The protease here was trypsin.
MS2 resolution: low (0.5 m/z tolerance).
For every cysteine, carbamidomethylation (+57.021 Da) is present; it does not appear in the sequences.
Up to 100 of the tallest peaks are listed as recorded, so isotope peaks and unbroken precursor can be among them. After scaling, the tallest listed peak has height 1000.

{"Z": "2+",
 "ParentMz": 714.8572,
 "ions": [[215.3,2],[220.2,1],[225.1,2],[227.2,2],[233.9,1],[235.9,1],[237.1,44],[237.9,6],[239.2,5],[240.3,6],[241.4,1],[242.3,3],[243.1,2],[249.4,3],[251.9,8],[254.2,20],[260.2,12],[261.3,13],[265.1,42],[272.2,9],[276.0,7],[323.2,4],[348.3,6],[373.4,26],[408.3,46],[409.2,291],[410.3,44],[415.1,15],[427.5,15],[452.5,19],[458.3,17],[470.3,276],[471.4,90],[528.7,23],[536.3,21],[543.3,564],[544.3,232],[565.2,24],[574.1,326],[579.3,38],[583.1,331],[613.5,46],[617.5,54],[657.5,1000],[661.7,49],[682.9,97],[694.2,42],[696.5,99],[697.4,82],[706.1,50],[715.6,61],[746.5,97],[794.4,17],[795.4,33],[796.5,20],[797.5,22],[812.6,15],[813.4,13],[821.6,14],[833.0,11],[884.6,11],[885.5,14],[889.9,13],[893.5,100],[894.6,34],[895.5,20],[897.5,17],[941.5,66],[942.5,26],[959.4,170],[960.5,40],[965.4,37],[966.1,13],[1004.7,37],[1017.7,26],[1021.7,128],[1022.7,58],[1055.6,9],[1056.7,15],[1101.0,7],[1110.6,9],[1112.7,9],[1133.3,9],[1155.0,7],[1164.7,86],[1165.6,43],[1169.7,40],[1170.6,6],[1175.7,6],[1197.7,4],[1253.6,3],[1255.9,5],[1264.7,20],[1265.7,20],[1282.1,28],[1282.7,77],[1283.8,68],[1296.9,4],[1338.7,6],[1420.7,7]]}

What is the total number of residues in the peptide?
A total of 11 residues.

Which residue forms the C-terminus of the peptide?
Lysine (K)

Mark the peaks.
- y3 +LLK, 373.4
- y4 +P, 470.3
- y5 +F, 617.5
- y6 +E, 746.5
- y7 +M[Oxidation], 893.5
- y8 +Q, 1021.7
- y9 +E[Methyl], 1164.7
- y9²⁺, 583.1
- b2 +TY, 265.1
- b3 +E[Methyl], 408.3
- b4 +Q, 536.3
- b7 +M[Oxidation]EF, 959.4
- b9 +PL, 1169.7
- b10 +L, 1282.7
- y8-NH3, 1004.7
- y9-H2O²⁺, 574.1
- b6-NH3, 795.4
- b7-H2O, 941.5
- a2, 237.1
- precursor-H2O²⁺, 706.1
- y4 M+1, 471.4
- b6-NH3 M+1, 796.5
- y7 M+1, 894.6
- b7 M+1, 960.5
- y8 M+1, 1022.7
- y9 M+1, 1165.6
- b9 M+1, 1170.6
- b10 M+1, 1283.8

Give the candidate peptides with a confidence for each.
1. TYE[Methyl]QM[Oxidation]EFPLLK [probable]

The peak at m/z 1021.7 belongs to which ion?
That peak, m/z 1021.7, is y8: the last 8 residues (QMEFPLLK), charge 1+.